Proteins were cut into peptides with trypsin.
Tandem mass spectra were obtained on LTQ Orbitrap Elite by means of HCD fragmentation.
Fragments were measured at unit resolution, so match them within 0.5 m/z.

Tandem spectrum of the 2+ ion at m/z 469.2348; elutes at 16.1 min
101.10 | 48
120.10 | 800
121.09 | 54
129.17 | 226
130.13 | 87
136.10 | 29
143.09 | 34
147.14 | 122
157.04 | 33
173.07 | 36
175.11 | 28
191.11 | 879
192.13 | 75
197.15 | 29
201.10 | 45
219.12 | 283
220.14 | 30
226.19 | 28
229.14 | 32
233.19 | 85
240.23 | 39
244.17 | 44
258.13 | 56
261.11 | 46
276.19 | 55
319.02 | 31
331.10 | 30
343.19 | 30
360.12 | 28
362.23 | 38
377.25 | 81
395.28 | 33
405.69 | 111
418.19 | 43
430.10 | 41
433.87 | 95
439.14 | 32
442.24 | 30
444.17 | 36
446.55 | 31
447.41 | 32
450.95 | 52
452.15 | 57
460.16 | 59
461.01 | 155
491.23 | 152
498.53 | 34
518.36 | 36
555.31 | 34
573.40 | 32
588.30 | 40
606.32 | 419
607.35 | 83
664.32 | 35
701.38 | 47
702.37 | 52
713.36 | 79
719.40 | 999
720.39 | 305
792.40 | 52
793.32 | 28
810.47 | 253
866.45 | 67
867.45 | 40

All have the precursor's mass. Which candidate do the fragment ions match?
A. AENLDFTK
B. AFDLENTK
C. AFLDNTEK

It's C: AFLDNTEK.

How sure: 0.99
Matched peaks: [(120.10, "imm. F"), (129.17, "y1-H2O"), (147.14, "y1"), (191.11, "a2"), (201.10, "b2-H2O"), (219.12, "b2"), (258.13, "y2-H2O"), (276.19, "y2"), (377.25, "y3"), (433.87, "y7^2"), (461.01, "parent-NH3^2"), (491.23, "y4"), (588.30, "y5-H2O"), (606.32, "y5"), (607.35, "y5 13C"), (701.38, "y6-H2O"), (702.37, "y6-NH3"), (719.40, "y6"), (720.39, "y6 13C"), (866.45, "y7"), (867.45, "y7 13C")]